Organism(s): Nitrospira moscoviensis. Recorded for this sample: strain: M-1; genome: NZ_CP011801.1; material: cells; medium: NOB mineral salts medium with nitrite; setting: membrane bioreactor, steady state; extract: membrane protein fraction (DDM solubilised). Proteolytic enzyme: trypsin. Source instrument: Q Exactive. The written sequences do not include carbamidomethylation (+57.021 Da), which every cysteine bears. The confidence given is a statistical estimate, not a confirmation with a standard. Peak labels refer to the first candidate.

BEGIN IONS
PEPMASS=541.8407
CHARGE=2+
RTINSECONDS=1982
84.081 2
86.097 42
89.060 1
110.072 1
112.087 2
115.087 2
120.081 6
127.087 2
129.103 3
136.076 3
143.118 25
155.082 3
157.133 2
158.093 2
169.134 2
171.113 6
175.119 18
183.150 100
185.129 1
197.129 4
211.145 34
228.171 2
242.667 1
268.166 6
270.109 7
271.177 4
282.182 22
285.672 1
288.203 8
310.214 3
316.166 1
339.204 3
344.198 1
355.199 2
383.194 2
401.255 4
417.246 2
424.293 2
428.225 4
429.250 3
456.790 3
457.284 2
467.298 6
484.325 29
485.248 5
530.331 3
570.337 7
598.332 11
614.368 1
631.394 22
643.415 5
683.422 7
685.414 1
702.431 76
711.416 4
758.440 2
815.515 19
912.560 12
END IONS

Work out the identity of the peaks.
* 175.119 = y1
* 288.203 = y2
* 484.325 = y4
* 631.394 = y5
* 702.431 = y6
* 815.515 = y7
* 912.560 = y8
* 456.790 = y8++
* 171.113 = b2
* 268.166 = b3
* 158.093 = y1-NH3
* 271.177 = y2-NH3
* 467.298 = y4-NH3
* 614.368 = y5-NH3
* 143.118 = a2
* 157.133 = IA-CO internal
* 169.134 = PV-CO internal
* 183.150 = LP-CO internal
* 185.129 = IA internal
* 197.129 = PV internal
* 211.145 = LP internal
* 282.182 = PIA internal
* 310.214 = PVL internal
* 316.166 = AFP internal
* 344.198 = FPV internal
* 429.250 = PIAF internal
* 457.284 = FPVL internal
* 86.097 = Imm-L/I
* 112.087 = Imm-R-NH3
* 120.081 = Imm-F

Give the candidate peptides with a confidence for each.
GLPIAFPVLR
Match confidence: 0.99

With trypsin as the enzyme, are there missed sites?
None.